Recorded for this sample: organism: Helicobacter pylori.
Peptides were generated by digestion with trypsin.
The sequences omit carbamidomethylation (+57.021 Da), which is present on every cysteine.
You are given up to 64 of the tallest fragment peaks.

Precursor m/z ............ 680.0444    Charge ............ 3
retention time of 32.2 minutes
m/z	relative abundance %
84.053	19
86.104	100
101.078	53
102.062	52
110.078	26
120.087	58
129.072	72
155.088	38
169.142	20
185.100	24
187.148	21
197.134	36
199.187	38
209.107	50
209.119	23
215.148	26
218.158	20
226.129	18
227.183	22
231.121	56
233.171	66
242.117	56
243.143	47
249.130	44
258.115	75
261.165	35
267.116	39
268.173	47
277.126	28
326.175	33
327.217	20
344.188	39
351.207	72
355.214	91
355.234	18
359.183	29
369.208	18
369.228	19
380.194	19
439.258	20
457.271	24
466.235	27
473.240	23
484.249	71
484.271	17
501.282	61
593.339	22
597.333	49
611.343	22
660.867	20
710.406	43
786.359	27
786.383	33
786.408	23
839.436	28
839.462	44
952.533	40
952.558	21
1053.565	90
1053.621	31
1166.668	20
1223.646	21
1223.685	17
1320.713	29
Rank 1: GAEFLISPGLTIELLEHAK
Confidence: 0.99
Modified residues: none
Elemental formula: C94H152N22O28
Monoisotopic mass: 2037.1146 Da
Precursor mass error: -1.6 ppm
Explained intensity: 17%
Cleavages seen: 9 of 18
Precursor neutral mass: 2037.111 Da
Peak identities:
- 355.214: y3
- 484.249: y4
- 597.333: y5
- 710.406: y6
- 839.462: y7
- 952.558: y8
- 1166.668: y10
- 1223.685: y11
- 660.867: y12 2+
- 466.235: y4-H2O